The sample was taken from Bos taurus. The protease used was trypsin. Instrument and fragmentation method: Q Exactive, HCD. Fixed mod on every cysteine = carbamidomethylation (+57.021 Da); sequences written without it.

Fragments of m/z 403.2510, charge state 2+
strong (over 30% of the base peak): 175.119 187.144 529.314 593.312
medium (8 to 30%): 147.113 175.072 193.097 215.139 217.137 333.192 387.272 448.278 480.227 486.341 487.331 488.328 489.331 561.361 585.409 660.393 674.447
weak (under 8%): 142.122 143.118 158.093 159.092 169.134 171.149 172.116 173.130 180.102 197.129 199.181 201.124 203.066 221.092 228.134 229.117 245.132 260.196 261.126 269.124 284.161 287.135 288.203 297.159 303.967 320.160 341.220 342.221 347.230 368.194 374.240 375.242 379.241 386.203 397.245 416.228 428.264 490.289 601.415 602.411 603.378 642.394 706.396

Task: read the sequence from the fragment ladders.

Precursor record: m/z 403.2510 | charge 2+ | neutral mass 804.487 Da.

The y ladder begins at 19.018 (water plus a proton) and is read from the C-terminus:
y1 175.119: +156.101 = R
y2 288.203: +113.084 = L/I
y3 387.272: +99.069 = V
y4 486.341: +99.069 = V
y5 585.409: +99.068 = V
The last y ion falls 220.09 short of MH+, which corresponds to a gap, perhaps G + Y

Start at 1.007 (a proton) and follow the b series from the N-terminus:
b2 221.092: +220.085 = a gap, perhaps G + Y
b3 320.160: +99.068 = V

What the steps support is {220.085}VVVLR; they leave the rest open. L stands for leucine or isoleucine, which have the same mass.

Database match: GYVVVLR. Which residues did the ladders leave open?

The gap of 220.085 is GY, calculated 220.085.
Total: 804.486 Da calculated, 804.487 Da from the precursor.

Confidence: secure
Identified fragments:
y1	175.119
y2	288.203
y3	387.272
y4	486.341
y5	585.409
b2	221.092
b3	320.160
y1-NH3	158.093
a2	193.097